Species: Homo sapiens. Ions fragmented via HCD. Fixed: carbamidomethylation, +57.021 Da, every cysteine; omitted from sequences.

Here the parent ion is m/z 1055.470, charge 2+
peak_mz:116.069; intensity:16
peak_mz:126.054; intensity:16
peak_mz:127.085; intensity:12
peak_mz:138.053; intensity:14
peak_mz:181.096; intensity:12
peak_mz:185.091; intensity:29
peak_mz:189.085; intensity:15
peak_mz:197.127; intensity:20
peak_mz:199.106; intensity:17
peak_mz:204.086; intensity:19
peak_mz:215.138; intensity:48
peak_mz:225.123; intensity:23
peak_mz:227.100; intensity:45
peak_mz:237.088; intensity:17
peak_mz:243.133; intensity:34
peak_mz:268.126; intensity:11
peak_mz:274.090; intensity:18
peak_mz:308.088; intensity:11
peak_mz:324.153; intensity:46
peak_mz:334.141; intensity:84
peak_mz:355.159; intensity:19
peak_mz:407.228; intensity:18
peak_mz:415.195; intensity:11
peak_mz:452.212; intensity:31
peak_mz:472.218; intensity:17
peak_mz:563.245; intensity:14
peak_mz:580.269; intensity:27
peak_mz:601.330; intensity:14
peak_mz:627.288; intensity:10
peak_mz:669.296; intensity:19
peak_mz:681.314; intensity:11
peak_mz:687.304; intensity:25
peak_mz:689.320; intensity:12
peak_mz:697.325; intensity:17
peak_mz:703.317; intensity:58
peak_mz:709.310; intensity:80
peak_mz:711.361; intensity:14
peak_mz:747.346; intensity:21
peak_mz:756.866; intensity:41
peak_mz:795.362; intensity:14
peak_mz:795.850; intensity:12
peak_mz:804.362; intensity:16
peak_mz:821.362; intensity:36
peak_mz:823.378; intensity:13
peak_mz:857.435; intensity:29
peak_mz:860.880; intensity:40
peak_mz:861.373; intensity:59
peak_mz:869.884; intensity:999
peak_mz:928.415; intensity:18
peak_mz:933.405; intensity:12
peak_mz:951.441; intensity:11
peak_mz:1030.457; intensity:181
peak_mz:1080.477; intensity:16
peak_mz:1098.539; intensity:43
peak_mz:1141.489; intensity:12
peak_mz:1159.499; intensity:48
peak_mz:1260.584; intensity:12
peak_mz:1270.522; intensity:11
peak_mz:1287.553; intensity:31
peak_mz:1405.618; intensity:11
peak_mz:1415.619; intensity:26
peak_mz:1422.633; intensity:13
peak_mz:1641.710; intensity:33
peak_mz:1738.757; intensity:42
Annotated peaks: {"y2": 237.088, "y3": 334.141, "y6": 747.346, "y8": 933.405, "y9": 1030.457, "y10": 1159.499, "y11": 1287.553, "y12": 1415.619, "y14": 1641.710, "y14^2": 821.362, "y15": 1738.757, "y15^2": 869.884, "b2": 243.133, "b7": 823.378, "b8": 951.441, "b9": 1080.477, "y10-H2O": 1141.489, "y11-NH3": 1270.522, "y15-H2O^2": 860.880, "y15-NH3^2": 861.373, "b2-H2O": 225.123, "b16-H2O^2": 928.415, "a2": 215.138, "int PS": 185.091, "int EP-CO": 199.106, "int EP": 227.100, "int EPP": 324.153, "int PEQ": 355.159, "int PPEQ": 452.212, "int PPEQQ": 580.269, "int PGERQE": 697.325, "int PPEQQE": 709.310}
Top hit: ELEPPEQQEPGERQEPSM, probability 0.99
PTMs: none
Chemical formula: C87H136N24O35S
Theoretical neutral mass: 2108.9321 Da
Neutral mass: 2108.925 Da